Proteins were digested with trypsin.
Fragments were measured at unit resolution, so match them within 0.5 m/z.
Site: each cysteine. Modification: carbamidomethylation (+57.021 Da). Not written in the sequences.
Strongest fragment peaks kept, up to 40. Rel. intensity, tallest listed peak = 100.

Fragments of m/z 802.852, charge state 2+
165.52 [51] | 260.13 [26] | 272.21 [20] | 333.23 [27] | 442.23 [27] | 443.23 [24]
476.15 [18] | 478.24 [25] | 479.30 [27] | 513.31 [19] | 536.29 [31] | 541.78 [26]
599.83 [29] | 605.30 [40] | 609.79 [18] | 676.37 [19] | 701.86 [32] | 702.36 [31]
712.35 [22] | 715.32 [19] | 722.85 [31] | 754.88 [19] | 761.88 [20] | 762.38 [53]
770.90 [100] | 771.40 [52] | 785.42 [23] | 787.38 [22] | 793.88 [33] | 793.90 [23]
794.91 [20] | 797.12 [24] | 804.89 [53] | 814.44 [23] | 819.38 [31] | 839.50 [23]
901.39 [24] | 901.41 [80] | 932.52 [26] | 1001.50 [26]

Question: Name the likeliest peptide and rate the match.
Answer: SDGM(ox)VVVNHDSDTGR
Reliability: very strong, 99%

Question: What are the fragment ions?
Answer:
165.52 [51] [unknown] | 260.13 [26] [b(3)] | 272.21 [20] [unknown] | 333.23 [27] [y(3)] | 442.23 [27] [y(8)-18^2] | 443.23 [24] [unknown]
476.15 [18] [unknown] | 478.24 [25] [a(5)] | 479.30 [27] [unknown] | 513.31 [19] [unknown] | 536.29 [31] [unknown] | 541.78 [26] [unknown]
599.83 [29] [y(11)^2] | 605.30 [40] [b(6)] | 609.79 [18] [unknown] | 676.37 [19] [a(7)] | 701.86 [32] [y(13)^2] | 702.36 [31] [unknown]
712.35 [22] [unknown] | 715.32 [19] [unknown] | 722.85 [31] [unknown] | 754.88 [19] [unknown] | 761.88 [20] [unknown] | 762.38 [53] [unknown]
770.90 [100] [unknown] | 771.40 [52] [unknown] | 785.42 [23] [unknown] | 787.38 [22] [y(7)] | 793.88 [33] [precursor-18^2] | 793.90 [23] [unknown]
794.91 [20] [unknown] | 797.12 [24] [unknown] | 804.89 [53] [unknown] | 814.44 [23] [unknown] | 819.38 [31] [unknown] | 839.50 [23] [unknown]
901.39 [24] [unknown] | 901.41 [80] [y(8)] | 932.52 [26] [unknown] | 1001.50 [26] [unknown]

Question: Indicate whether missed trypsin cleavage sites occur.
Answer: Missed sites: 0.

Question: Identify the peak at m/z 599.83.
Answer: m/z 599.83 is y(11)^2: the last 11 residues (VVVNHDSDTGR), charge 2+.

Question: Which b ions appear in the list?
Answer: b3 and b6.

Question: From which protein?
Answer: Phosphatidylglycerol phospholipase C (PGC1, Q08959), residues 41 to 55.